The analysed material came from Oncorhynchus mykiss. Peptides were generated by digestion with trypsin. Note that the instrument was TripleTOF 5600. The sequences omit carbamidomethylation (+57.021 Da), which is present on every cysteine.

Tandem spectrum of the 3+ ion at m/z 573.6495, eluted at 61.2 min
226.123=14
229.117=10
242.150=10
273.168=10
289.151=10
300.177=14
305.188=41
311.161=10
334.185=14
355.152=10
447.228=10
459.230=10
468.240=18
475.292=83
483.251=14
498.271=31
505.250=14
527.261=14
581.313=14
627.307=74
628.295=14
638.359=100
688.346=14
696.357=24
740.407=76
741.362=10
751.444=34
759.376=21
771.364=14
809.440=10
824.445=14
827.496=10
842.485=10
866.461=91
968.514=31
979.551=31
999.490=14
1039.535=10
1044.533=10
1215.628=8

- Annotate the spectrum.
  y3 305.19 | y5 475.29 | y6 638.36 | y7 751.44 | y8 866.46 | y9 979.55 | b5 498.27 | b6 627.31 | b7 740.41 | b9 968.51 | y6-NH3(2+) 311.16

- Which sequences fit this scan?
  1) SGKPQELLDLYGISAK (confidence 0.99)

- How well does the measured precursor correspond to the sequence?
  From the calculated m/z, 573.6490, an error of +0.9 ppm follows.

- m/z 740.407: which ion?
  Ion b7 is the peak at m/z 740.407: the first 7 residues (SGKPQEL), charge 1+.

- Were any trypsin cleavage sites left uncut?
  None were missed.

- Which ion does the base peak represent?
  The ion observed at m/z 638.359 is y6. It represents the last 6 residues (YGISAK), charge 1+.